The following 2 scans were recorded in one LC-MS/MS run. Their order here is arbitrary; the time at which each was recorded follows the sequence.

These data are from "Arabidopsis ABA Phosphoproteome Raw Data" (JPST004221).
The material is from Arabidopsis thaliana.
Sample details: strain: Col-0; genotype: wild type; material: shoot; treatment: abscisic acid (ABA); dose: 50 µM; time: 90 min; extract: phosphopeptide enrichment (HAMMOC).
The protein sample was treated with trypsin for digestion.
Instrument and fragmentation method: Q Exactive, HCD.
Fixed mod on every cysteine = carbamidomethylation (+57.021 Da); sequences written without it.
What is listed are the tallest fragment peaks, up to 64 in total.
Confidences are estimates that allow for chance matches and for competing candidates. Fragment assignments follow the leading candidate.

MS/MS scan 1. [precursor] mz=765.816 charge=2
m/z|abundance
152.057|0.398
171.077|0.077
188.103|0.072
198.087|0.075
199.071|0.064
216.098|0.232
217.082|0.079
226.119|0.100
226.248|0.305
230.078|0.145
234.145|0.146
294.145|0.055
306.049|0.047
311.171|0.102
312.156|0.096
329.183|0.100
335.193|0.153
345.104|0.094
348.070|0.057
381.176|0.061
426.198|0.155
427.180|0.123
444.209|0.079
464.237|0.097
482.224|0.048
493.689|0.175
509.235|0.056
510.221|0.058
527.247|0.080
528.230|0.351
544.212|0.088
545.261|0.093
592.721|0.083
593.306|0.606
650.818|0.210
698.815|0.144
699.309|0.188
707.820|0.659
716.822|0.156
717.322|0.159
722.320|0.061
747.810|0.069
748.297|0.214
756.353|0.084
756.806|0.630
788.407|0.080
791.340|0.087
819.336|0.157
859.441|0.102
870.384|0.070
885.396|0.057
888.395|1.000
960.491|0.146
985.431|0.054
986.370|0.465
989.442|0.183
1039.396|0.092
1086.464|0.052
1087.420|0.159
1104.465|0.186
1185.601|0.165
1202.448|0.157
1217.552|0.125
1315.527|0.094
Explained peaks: 188.103 (a(2)); 198.087 (b(2)-H2O); 199.071 (b(2)-NH3); 216.098 (b(2)); 217.082 (int(DT)); 234.145 (y(2)); 311.171 (b(3)-H2O); 312.156 (b(3)-NH3); 329.183 (b(3)); 335.193 (y(3)); 426.198 (b(4)-H2O); 427.180 (b(4)-NH3); 444.209 (b(4)); 464.237 (y(4)); 493.689 (y(8)^2); 527.247 (b(5)-H2O); 528.230 (b(5)-NH3); 544.212 (y(9)^2); 545.261 (b(5)); 592.721 (y(10)-H2O^2); 716.822 (precursor-H3PO4^2); 717.322 (precursor-H3PO4^2+i); 722.320 (y(6)); 756.806 (precursor-H2O^2); 791.340 (y(7)-H3PO4); 888.395 (y(8)-H3PO4); 986.370 (y(8)); 989.442 (y(9)-H3PO4); 1087.420 (y(9)); 1104.465 (y(10)-H3PO4); 1202.448 (y(10)); 1217.552 (y(11)-H3PO4); 1315.527 (y(11))
Suggested sequence: QSLDTPS[Phospho]EEETSK (prob. 0.99)
Probable co-eluting peptide: NDDPQTASRPWDK (2+), giving 230.078 (b(2)); 345.104 (b(3)); 788.407 (y(6)); 859.441 (y(7)); 960.491 (y(8)); 985.431 (b(9)); 1185.601 (y(10))
Retention time: 29.3 min

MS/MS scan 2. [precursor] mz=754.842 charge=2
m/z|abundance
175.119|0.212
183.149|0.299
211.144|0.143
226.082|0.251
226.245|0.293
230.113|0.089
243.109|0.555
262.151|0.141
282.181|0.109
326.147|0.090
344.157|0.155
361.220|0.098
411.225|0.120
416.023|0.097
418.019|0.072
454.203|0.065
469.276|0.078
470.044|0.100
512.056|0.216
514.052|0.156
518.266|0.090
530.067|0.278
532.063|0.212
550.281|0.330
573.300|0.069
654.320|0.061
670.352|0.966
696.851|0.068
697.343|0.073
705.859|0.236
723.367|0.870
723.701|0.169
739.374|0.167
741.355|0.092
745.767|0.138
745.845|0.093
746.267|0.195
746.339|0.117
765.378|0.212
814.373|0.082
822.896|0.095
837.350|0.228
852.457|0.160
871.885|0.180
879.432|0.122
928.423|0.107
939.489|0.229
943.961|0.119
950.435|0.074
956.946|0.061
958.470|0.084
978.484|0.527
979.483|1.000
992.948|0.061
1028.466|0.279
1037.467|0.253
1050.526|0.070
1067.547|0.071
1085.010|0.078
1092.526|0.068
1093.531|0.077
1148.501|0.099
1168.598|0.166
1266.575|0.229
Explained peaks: 175.119 (y(1)); 226.082 (b(2)-NH3); 243.109 (b(2)); 262.151 (y(2)); 326.147 (b(3)-H2O); 344.157 (b(3)); 361.220 (y(3)); 454.203 (b(4)-H2O); 573.300 (y(5)); 654.320 (b(6)-H2O); 670.352 (y(6)); 705.859 (precursor-H3PO4^2); 739.374 (y(7)-H3PO4); 741.355 (b(7)-H3PO4); 837.350 (y(7)); 852.457 (y(8)-H3PO4); 939.489 (y(9)-H3PO4); 950.435 (y(8)); 1037.467 (y(9)); 1067.547 (y(10)-H3PO4); 1148.501 (y(10)-NH3); 1168.598 (y(11)-H3PO4); 1266.575 (y(11))
Suggested sequence: NQTQSLS[Phospho]PPDVSR (prob. 0.99)
Retention time: 47.8 min